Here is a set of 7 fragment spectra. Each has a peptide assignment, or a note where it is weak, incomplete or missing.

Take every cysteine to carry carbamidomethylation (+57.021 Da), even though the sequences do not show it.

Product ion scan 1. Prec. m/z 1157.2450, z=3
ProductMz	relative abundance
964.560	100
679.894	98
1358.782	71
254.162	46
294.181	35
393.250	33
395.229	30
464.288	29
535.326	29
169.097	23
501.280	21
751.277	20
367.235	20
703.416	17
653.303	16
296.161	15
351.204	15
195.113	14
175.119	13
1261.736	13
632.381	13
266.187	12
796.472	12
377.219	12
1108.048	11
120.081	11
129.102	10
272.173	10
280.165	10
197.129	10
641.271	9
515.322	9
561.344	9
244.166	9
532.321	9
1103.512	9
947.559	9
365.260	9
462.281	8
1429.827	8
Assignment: RPSS(ph)ENPPS(ph)PTVPAPPVVAAPPTVPAPVVPASAR
Certainty: speculative, 35%
Not ruled out: RPS(ph)SENPPS(ph)PTVPAPPVVAAPPTVPAPVVPASAR (speculative, 35%); RPSS(ph)ENPPSPT(ph)VPAPPVVAAPPTVPAPVVPASAR (speculative, 10%); RPS(ph)SENPPSPT(ph)VPAPPVVAAPPTVPAPVVPASAR (speculative, 5%)
Too few site-determining ions to place the modification firmly.
From protein: Glycosyltransferase 2-like domain-containing protein (NCU08226, Q7S3L7); Residues: 40-73
Ions assigned, taking the likeliest candidate:
964.560,y10+
679.894,y14++
1358.782,y14+
254.162,b2+
294.181,PPV internal
393.250,PPVV internal
395.229,PTVP internal
464.288,PPVVA internal
535.326,PPVVAA internal
169.097,PA internal
501.280,y5+
751.277,b6+
367.235,PVVA internal
653.303,b6-H3PO4+
296.161,PPT internal
195.113,PP internal
175.119,y1+
1261.736,y13+
796.472,y8+
197.129,VP internal
561.344,PAPPVV internal
532.321,y11++
1429.827,y15+

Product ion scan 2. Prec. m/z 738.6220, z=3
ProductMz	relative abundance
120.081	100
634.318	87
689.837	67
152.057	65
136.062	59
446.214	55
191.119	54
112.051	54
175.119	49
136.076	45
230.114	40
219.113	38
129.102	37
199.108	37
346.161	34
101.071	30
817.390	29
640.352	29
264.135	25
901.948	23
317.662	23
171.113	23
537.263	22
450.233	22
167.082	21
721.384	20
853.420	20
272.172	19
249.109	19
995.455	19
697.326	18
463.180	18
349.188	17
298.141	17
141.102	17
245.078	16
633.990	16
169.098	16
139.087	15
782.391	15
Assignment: FAEDVDDYDTQS(ph)NPSTSSR
Certainty: fair, 80%
Not ruled out: FAEDVDDYDT(ph)QSNPSTSSR (speculative, 5%)
Too few site-determining ions to place the modification firmly.
From protein: EF hand domain-containing protein (NCU02115, Q7SCY9); Residues: 637-655
Ions assigned, taking the likeliest candidate:
120.081,Imm-F
634.318,y6+
191.119,a2+
175.119,y1+
136.076,Imm-Y
219.113,b2+
101.071,Imm-Q
817.390,y8-H3PO4+
317.662,y6++
537.263,y5+
450.233,y4+
463.180,b4+
349.188,y3+

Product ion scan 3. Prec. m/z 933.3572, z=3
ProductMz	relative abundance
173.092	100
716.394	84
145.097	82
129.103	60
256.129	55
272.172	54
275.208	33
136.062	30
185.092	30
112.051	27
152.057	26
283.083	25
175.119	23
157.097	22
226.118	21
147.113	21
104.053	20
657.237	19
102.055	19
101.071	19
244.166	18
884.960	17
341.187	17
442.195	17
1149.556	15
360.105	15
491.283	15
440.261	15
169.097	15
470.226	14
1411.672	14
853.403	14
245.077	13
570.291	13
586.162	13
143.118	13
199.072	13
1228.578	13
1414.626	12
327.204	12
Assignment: TAVS(ph)EDEDVEMADAS(ph)DEQPQTDKK
Certainty: good, 90%
Formula: C105H170N28O55P2S; From protein: PWWP domain-containing protein (crf4-3, Q7SH45); Residues: 320-343
Ions assigned:
173.092,b2+
716.394,y6+
145.097,a2+
129.103,y1-H2O+
275.208,y2+
226.118,QP internal
147.113,y1+
104.053,Imm-M
102.055,Imm-E
101.071,Imm-Q
244.166,a3+
442.195,PQTD internal
360.105,DED internal
491.283,y4+
470.226,b5-H3PO4+
245.077,ED internal
570.291,PQTDK internal
1228.578,y11-H3PO4+

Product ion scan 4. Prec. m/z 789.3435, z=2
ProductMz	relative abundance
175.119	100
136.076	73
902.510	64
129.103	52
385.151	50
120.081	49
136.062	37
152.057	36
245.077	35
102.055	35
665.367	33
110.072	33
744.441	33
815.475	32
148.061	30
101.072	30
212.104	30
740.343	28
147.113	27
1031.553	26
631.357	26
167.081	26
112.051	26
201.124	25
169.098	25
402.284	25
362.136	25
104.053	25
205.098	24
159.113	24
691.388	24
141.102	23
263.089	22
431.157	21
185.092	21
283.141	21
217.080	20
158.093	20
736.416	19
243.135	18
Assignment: ESS(ph)YESALNDVKR
Certainty: tentative, 55%
Not ruled out: ES(ph)SYESALNDVKR (speculative, 35%); ESSY(ph)ESALNDVKR (speculative, 10%)
Too few site-determining ions to place the modification firmly.
From protein: LIM and Rho-GAP domain-containing protein (amyc, Q7SH40); Residues: 603-615
Ions assigned, taking the likeliest candidate:
175.119,y1+
136.076,Imm-Y
902.510,y8+
102.055,a1+
744.441,y6+
815.475,y7+
1031.553,y9+
631.357,y5+
402.284,y3+
217.080,b2+
158.093,y1-NH3+

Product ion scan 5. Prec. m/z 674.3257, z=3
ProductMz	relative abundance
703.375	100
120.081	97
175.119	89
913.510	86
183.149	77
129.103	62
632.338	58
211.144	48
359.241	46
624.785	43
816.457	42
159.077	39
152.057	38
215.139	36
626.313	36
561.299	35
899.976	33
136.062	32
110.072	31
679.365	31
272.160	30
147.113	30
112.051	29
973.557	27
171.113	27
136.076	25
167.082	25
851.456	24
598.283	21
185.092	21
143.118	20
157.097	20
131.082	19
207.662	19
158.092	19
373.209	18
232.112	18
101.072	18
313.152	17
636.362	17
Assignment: EST(ph)PSQVADLPLAASDLAR
Certainty: tentative, 45%
Not ruled out: ESTPS(ph)QVADLPLAASDLAR (speculative, 25%); ES(ph)TPSQVADLPLAASDLAR (speculative, 20%)
Too few site-determining ions to place the modification firmly.
From protein: Ubiquitin-protein ligase (NCU08033, Q7SAK8); Residues: 841-859
Ions assigned, taking the likeliest candidate:
703.375,y7+
175.119,y1+
913.510,y9+
632.338,y6+
359.241,y3+
816.457,y8+
561.299,y5+
598.283,PSQVAD internal
158.092,y1-NH3+
101.072,Imm-Q
313.152,PSQ internal

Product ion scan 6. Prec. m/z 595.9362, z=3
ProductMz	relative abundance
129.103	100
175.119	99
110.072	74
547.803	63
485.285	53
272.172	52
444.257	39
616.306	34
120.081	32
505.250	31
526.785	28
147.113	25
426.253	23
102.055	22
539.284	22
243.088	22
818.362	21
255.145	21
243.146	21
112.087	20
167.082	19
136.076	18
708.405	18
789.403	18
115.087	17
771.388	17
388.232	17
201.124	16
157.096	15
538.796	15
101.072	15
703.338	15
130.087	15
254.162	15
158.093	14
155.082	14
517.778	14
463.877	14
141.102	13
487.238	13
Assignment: RFS(ph)NLGGGVSDGDATPR
Certainty: tentative, 60%
Not ruled out: RFSNLGGGVS(ph)DGDATPR (speculative, 30%)
Too few site-determining ions to place the modification firmly.
From protein: Phospholipase D1 (NCU03955, Q7RZB3); Residues: 335-351
Ions assigned, taking the likeliest candidate:
175.119,y1+
272.172,y2+
444.257,y4+
616.306,y6+
120.081,Imm-F
818.362,y8+
255.145,y2-NH3+
112.087,Imm-R-NH3
771.388,b8-H3PO4+
254.162,y2-H2O+
158.093,y1-NH3+
487.238,b4-H3PO4+

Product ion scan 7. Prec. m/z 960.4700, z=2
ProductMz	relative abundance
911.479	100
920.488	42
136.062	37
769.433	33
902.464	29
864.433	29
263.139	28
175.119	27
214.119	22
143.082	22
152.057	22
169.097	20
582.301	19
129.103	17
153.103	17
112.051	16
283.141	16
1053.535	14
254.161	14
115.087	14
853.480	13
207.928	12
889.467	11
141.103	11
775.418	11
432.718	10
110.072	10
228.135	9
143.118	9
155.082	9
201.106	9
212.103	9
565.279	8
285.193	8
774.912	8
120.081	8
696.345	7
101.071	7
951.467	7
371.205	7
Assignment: ATTPGLTGRES(ph)PQAVAGAR
Certainty: tentative, 50%
Not ruled out: ATTPGLT(ph)GRESPQAVAGAR (speculative, 5%)
Too few site-determining ions to place the modification firmly.
Ions assigned, taking the likeliest candidate:
911.479,prec-H3PO4++
769.433,y8+
175.119,y1+
1053.535,b11-H3PO4+
775.418,y16-H3PO4++ 13C
228.135,VAG internal
155.082,b2-H2O+
774.912,y16-H3PO4++
101.071,Imm-Q
951.467,prec-H2O++

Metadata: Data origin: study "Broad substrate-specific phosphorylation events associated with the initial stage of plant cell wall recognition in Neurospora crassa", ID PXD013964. The sample comes from Neurospora crassa. The protease here was trypsin. Instrument of acquisition: Q Exactive.